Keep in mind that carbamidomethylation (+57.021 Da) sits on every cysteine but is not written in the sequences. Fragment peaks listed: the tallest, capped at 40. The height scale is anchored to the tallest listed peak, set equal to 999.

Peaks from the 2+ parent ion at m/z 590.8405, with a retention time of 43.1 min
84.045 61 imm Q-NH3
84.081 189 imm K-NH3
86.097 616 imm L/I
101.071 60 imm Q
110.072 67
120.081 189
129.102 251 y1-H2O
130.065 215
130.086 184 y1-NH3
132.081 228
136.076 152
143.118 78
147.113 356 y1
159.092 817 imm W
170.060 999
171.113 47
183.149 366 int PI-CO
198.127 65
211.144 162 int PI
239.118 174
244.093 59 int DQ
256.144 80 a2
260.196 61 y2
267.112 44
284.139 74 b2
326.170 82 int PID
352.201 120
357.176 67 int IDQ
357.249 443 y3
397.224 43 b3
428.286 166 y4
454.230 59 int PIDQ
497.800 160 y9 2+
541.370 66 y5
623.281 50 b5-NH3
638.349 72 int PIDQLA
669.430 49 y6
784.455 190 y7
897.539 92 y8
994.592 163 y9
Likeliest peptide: WPIDQLAPIK (prob. 99%)
Mods: none
Theoretical neutral mass: 1179.6652 Da
Error: +1.1 ppm
Share of listed intensity explained: 68%
Bonds covered: 9 of 9
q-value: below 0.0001
Source protein: tRNA N6-adenosine threonylcarbamoyltransferase (tsaD, B6EM15)
Species: Aliivibrio salmonicida
Observed mass: 1179.666 Da
Residues the ladder does not order: none

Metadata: Organism: Aliivibrio salmonicida LFI1238. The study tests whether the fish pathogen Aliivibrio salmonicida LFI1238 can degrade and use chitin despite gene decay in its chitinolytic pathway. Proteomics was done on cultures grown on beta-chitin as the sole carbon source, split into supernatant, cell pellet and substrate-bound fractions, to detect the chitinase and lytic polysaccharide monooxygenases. Experimental condition: strain: LFI1238; medium: minimal medium with 1% beta-chitin as sole carbon source; time: mid-exponential phase. Enzyme: trypsin. These are HCD spectra acquired on Q Exactive.